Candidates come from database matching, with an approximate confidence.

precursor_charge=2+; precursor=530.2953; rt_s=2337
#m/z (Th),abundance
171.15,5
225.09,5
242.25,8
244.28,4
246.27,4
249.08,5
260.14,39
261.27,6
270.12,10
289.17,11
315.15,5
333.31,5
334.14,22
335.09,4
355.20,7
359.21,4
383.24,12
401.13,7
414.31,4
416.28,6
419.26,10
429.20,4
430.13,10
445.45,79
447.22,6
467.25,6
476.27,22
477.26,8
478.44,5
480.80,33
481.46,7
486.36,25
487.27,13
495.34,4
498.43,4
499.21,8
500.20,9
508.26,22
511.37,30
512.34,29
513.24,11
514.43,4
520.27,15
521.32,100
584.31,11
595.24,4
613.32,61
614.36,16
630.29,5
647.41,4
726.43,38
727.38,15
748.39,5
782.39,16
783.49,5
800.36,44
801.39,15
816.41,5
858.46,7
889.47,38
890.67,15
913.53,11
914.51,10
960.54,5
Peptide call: VAYLHSEIK (99%)
Explained intensity: 64% | Bonds covered: 7 of 8 | Protein: UvrABC system protein B (uvrB, A0A7V9Z869) | Location: 472-480 | Species: Thermaerobacillus caldiproteolyticus | Neutral mass: 1058.576 Da
Identified fragments:
521.32  p-H2O++
445.45  y7++
613.32  y5
800.36  b7
260.14  y2
726.43  y6
889.47  y7
480.80  y8++
334.14  b3
476.27  y4
614.36  y5 M+1
782.39  b7-H2O
801.39  b7 M+1
727.38  y6 M+1
913.53  b8
584.31  b5
419.26  a4
477.26  y4 M+1
242.25  y2-H2O
447.22  b4
171.15  b2
960.54  y8
783.49  b7-H2O M+1
595.24  y5-H2O
429.20  b4-H2O

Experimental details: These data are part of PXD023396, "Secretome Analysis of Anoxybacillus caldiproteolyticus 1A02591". The sample was obtained from Thermaerobacillus caldiproteolyticus. Recorded for this sample: strain: 1A02591; material: culture supernatant (secretome); medium: casein medium (0.3% casein, 0.2% yeast extract, artificial seawater, pH 7.5); time: 12 h growth at 55°C; extract: TCA/acetone precipitated proteins, trypsin digest; genome: JAEILW000000000. Proteolytic enzyme: trypsin. The fragmentation method was CID, and the measurements were made on LTQ Orbitrap Elite. Fragment masses are of low resolution, good to about 0.5 m/z.